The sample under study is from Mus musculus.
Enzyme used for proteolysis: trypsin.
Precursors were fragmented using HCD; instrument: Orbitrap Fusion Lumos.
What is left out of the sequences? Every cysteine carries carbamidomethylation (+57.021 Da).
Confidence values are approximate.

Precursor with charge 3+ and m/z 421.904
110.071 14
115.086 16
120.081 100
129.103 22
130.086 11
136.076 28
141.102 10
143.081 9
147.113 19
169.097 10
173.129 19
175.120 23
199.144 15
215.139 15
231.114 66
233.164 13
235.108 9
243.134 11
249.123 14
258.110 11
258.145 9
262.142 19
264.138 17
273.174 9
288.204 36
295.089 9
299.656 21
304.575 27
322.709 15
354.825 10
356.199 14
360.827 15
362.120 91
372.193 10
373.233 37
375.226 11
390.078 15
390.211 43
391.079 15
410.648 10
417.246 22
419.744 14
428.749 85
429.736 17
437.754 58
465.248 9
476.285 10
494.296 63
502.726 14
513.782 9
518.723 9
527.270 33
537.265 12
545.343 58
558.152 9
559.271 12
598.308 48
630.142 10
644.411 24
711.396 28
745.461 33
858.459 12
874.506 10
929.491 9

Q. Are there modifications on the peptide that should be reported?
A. No, none to report.

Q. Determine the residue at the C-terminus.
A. Arginine [R].

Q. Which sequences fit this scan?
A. EFLETVKELR 99%

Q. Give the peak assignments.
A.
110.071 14 ?
115.086 16 ?
120.081 100 imm(F)
129.103 22 ?
130.086 11 ?
136.076 28 ?
141.102 10 ?
143.081 9 ?
147.113 19 ?
169.097 10 ?
173.129 19 ?
175.120 23 y1
199.144 15 ?
215.139 15 LE-CO internal
231.114 66 ?
233.164 13 ?
235.108 9 ?
243.134 11 LE internal
249.123 14 a2
258.110 11 ?
258.145 9 KE internal
262.142 19 ?
264.138 17 ?
273.174 9 y4++
288.204 36 y2
295.089 9 ?
299.656 21 ?
304.575 27 ?
322.709 15 y5++
354.825 10 ?
356.199 14 ?
360.827 15 ?
362.120 91 ?
372.193 10 b3-H2O
373.233 37 y6++
375.226 11 ?
390.078 15 ?
390.211 43 ?
391.079 15 ?
410.648 10 ?
417.246 22 y3
419.744 14 ?
428.749 85 y7-H2O++
429.736 17 ?
437.754 58 y7++
465.248 9 ?
476.285 10 ?
494.296 63 y8++
502.726 14 ?
513.782 9 ?
518.723 9 ?
527.270 33 ?
537.265 12 ?
545.343 58 y4
558.152 9 ?
559.271 12 ?
598.308 48 ?
630.142 10 ?
644.411 24 y5
711.396 28 ?
745.461 33 y6
858.459 12 ?
874.506 10 y7
929.491 9 ?